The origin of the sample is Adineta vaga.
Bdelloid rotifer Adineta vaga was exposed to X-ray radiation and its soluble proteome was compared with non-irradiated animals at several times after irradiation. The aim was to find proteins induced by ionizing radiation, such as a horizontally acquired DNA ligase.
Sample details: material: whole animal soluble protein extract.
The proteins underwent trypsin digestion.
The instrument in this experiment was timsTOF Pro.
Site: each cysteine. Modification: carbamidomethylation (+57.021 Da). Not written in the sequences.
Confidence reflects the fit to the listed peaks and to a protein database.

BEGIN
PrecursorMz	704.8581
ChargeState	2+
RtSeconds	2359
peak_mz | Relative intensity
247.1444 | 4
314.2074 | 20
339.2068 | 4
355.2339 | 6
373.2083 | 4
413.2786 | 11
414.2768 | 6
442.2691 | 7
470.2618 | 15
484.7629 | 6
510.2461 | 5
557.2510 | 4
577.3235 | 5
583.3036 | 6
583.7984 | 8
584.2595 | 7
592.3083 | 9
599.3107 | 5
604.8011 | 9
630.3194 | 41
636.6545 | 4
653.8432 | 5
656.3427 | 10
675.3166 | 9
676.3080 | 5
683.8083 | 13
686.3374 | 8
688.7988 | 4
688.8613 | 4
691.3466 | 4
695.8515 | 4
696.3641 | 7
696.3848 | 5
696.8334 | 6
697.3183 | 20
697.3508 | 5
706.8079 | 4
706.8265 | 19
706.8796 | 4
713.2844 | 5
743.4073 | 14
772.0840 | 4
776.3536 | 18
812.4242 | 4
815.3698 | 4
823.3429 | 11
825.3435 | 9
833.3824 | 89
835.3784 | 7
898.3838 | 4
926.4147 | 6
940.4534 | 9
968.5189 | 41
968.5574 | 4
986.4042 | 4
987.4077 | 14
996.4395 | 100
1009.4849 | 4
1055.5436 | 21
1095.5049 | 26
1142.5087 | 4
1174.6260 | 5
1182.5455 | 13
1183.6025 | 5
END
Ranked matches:
1) SLLVYGTDEQQR, 99%
Modifications: none
Elemental formula: C60H97N17O22
Matched intensity: 39%
Bonds covered: 6 of 11
Assignments:
  314.2074 b3
  413.2786 b4
  604.8011 y10++
  675.3166 y5
  695.8515 precursor-H2O++
  776.3536 y6
  815.3698 y7-H2O
  833.3824 y7
  996.4395 y8
  1095.5049 y9